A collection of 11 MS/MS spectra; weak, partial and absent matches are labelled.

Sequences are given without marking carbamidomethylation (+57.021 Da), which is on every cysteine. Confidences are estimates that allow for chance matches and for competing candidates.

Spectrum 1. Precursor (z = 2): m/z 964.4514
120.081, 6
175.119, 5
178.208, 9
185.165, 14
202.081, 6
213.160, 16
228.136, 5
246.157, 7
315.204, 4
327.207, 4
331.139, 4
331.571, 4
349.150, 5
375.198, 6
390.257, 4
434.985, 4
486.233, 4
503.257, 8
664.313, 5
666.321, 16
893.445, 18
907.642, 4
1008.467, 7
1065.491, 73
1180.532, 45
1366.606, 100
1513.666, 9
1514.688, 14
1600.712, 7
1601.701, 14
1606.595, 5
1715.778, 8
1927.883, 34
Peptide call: VLNSFWDGDQVYQEAR as its M+1 isotope (0.98)
Calculated monoisotopic mass: 1925.8908 Da; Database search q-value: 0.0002; Precursor neutral mass: 1926.888 Da (M+1 peak); Residues the ladder does not order: V1-L2, Q10-V11
Marked peaks:
1366.61,y11
1065.49,y9
1180.53,y10
893.45,y7
213.16,b2
666.32,y5
185.17,a2
1513.67,y12
503.26,y4
246.16,y2
1600.71,y13
1008.47,y8
120.08,imm. F
375.20,y3
202.08,int NS
349.15,int NSF
175.12,y1
228.14,int LN
486.23,y4-NH3
331.14,int NSF-H2O
327.21,b3

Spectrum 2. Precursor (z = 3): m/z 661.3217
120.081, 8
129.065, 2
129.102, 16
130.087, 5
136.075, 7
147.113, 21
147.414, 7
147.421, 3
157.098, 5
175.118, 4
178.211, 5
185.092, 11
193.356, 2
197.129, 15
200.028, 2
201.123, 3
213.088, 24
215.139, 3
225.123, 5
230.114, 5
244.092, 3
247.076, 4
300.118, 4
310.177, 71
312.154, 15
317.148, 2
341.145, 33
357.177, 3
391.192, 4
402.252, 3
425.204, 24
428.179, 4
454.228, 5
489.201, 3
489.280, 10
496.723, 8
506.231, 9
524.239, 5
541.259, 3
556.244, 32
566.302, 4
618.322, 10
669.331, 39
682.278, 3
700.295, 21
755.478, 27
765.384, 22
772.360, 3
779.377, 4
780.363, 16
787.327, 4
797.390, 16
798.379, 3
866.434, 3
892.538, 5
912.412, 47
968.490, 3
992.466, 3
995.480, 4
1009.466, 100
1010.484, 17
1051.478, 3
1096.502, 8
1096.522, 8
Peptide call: ITGEQQDITETFESGVAR as its M+1 isotope (0.99)
Calculated monoisotopic mass: 1979.9436 Da; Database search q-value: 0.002; Precursor neutral mass: 1980.943 Da (M+1 peak); Residues the ladder does not order: I1-T2, G3-D7, G15-A17
Marked peaks:
425.20,y8-NH3^2
765.38,y7
197.13,b2-H2O
489.28,y5
618.32,y6
120.08,imm. F
1096.52,y10
995.48,y9
175.12,y1
772.36,b7
215.14,b2
402.25,y4
866.43,y8

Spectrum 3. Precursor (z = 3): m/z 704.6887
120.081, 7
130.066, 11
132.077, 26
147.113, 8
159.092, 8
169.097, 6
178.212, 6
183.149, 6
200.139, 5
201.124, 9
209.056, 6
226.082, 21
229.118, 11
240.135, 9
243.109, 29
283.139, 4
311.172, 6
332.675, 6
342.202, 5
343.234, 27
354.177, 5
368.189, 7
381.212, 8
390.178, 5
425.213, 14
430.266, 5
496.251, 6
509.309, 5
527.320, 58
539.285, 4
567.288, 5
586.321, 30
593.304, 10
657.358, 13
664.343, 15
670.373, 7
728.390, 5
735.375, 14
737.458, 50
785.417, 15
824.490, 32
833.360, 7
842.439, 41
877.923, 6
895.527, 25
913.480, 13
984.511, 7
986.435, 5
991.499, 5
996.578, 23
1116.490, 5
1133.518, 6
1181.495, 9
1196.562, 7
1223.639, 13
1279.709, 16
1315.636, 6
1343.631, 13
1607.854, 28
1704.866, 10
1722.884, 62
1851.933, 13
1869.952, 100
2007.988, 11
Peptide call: NQFN(+0.98)GRDPWTASPLPSPVK (0.95)
Calculated monoisotopic mass: 2111.0436 Da; Mass error: +0.3 ppm; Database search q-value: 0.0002; Precursor neutral mass: 2111.044 Da; Residues the ladder does not order: N1-Q2, G5-D7, P8-W9, P13-L14, P17-V18
Marked peaks:
1869.95,y17
1722.88,y16
527.32,y5
737.46,y7
824.49,y8
243.11,b2
1607.85,y15
343.23,y3
895.53,y9
996.58,y10
226.08,b2-NH3
1279.71,y12
1851.93,y17-H2O
1704.87,y16-H2O
381.21,int PSPV
147.11,y1
159.09,imm. W
120.08,imm. F
833.36,b7
509.31,y5-H2O
1116.49,b9
390.18,b3
430.27,y4

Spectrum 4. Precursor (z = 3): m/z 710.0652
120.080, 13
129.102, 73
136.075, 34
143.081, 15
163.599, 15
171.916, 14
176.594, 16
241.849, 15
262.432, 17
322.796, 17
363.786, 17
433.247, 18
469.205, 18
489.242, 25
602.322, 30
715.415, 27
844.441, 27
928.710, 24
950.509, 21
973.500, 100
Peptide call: KVIAELTGKNVEELIEQGR as its M+2 isotope (0.80); KVIAELTGKN(+0.98)VEELIEQGR as its M+1 isotope (0.10)
Precursor neutral mass: 2127.174 Da (M+2 peak)
Marked peaks (best match):
973.50,y8
602.32,y5
844.44,y7
715.42,y6
489.24,y4

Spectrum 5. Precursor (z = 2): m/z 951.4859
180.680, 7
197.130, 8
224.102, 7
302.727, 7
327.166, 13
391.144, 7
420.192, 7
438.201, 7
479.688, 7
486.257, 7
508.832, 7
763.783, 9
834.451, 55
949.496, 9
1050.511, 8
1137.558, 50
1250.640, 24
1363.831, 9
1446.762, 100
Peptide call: EPTQPVISTN(+0.98)STILNMR (0.90)
Calculated monoisotopic mass: 1900.9564 Da; Mass error: +0.4 ppm; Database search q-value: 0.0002; Precursor neutral mass: 1900.957 Da; Residues the ladder does not order: E1-Q4, P5-V6, S8-N10, S11-R17
Marked peaks:
1446.76,y13
834.45,y7
1137.56,y10
1250.64,y11
327.17,int PTQ
197.13,int PV
391.14,int STN(+0.98)S
438.20,b4-H2O

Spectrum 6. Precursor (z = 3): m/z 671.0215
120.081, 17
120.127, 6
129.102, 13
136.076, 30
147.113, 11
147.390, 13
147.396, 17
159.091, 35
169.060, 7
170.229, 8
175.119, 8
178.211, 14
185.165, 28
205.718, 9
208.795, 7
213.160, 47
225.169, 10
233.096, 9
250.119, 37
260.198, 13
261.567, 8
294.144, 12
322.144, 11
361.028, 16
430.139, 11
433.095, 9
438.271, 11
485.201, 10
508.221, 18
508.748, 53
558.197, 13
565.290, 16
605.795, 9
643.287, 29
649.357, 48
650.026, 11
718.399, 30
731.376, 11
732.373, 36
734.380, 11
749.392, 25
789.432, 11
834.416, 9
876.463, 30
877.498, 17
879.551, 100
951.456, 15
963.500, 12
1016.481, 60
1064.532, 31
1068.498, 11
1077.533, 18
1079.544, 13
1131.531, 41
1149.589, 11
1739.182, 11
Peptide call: QKYESLIANSSAEETVLK as its M+1 isotope (0.90)
Calculated monoisotopic mass: 2009.0317 Da; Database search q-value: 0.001; Precursor neutral mass: 2010.043 Da (M+1 peak); Residues the ladder does not order: Q1-L6, I7-A8, E13-V16
Marked peaks:
1131.53,y11-NH3
732.37,b6-H2O M+1
876.46,y8
136.08,imm. Y
718.40,y6
749.39,b6
1077.53,y10
129.10,y1-H2O
260.20,y2
963.50,y9
789.43,y7
731.38,b6-H2O
147.11,y1

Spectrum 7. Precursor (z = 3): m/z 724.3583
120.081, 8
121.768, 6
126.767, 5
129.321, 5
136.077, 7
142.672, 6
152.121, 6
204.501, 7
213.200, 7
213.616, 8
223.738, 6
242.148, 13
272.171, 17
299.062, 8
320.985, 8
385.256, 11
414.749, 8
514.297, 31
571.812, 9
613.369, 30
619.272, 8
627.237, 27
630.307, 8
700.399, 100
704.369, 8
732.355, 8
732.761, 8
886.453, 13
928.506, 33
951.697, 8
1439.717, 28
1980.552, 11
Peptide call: LQFDDLPNN(+0.98)GQDISVELPR (0.70); LQFDDLPN(+0.98)NGQDISVELPR (0.15)
Precursor neutral mass: 2170.053 Da
Marked peaks (best match):
700.40,y6
928.51,y8
514.30,y4
613.37,y5
1439.72,y13
627.24,int PNN(+0.98)GQD
272.17,y2
242.15,b2
385.26,y3
120.08,imm. F
732.36,b6
619.27,b5

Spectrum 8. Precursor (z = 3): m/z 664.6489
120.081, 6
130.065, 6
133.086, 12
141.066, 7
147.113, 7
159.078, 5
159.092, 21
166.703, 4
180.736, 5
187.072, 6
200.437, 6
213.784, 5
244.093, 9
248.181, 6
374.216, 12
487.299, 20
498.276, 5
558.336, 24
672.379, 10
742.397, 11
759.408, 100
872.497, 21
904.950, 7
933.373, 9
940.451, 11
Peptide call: GEGLDQAM(+15.99)DWLSNALQAR as its M+1 isotope (0.85); GEGLDQAMDW(+15.99)LSNALQAR as its M+1 isotope (0.15)
Calculated monoisotopic mass: 1989.9214 Da; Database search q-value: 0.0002; Precursor neutral mass: 1990.925 Da (M+1 peak); Residues the ladder does not order: G1-E2, L4-W10, Q16-R18
Marked peaks (best match):
759.41,y7
558.34,y5
872.50,y8
159.09,imm. W
487.30,y4
374.22,y3
672.38,y6
244.09,b3
187.07,b2
159.08,a2

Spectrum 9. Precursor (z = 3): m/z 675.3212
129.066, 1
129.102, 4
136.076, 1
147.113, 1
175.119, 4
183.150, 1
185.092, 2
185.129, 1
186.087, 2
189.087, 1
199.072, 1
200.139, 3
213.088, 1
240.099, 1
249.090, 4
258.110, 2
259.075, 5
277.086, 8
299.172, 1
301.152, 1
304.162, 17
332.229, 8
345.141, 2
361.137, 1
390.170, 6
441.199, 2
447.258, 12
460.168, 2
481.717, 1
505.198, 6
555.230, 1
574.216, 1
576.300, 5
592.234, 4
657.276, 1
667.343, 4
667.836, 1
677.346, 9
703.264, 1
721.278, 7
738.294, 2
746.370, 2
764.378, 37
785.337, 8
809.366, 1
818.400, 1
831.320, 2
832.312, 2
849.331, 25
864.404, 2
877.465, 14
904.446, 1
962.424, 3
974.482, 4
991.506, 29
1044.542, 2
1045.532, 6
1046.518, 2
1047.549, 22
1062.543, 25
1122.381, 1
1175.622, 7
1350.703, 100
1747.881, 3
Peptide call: unidentified
Precursor neutral mass: 2022.942 Da

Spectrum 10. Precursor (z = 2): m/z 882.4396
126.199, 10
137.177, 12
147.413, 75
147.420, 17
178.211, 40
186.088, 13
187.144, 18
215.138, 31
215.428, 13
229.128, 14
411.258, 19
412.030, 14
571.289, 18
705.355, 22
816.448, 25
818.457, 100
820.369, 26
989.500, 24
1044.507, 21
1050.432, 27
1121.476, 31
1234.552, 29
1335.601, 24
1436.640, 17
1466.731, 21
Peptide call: TLLTTLADDN(+0.98)ADDRTK (0.95)
Calculated monoisotopic mass: 1762.8585 Da; Mass error: +3.5 ppm; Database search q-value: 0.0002; Precursor neutral mass: 1762.865 Da; Residues the ladder does not order: T1-L2, A11-K16
Marked peaks:
1121.48,y10
215.14,b2
1234.55,y11
1050.43,y9
820.37,y7
1335.60,y12
705.36,y6
411.26,b4-H2O
187.14,a2
1436.64,y13

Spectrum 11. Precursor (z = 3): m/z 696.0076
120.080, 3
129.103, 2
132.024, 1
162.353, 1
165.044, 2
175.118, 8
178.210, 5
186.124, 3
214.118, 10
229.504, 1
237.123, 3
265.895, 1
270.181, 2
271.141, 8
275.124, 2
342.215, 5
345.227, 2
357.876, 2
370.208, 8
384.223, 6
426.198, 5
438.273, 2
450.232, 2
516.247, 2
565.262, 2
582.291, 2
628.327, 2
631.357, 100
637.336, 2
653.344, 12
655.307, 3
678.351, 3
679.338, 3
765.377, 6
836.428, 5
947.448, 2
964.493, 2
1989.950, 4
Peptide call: KQEELFQAM(+15.99)QAQYEVAR as its M+1 isotope (0.90)
Calculated monoisotopic mass: 2083.9997 Da; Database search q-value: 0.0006; Precursor neutral mass: 2085.001 Da (M+1 peak); Residues the ladder does not order: K1-L5, F6-M9, Y13-E14, V15-A16
Marked peaks:
175.12,y1
765.38,y6
836.43,y7
120.08,b2-H2O^2
964.49,y8
947.45,y8-NH3
637.34,y5
628.33,b5
345.23,y3

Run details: Species listed for the study: Spodoptera frugiperda and Trichoplusia ni. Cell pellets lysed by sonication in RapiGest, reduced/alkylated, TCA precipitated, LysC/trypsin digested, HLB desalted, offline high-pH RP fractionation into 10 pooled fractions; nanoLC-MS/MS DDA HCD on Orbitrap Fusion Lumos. Protein digestion was performed with trypsin. Fragment peaks have been charge-reduced to 1+ wherever their charge could be determined.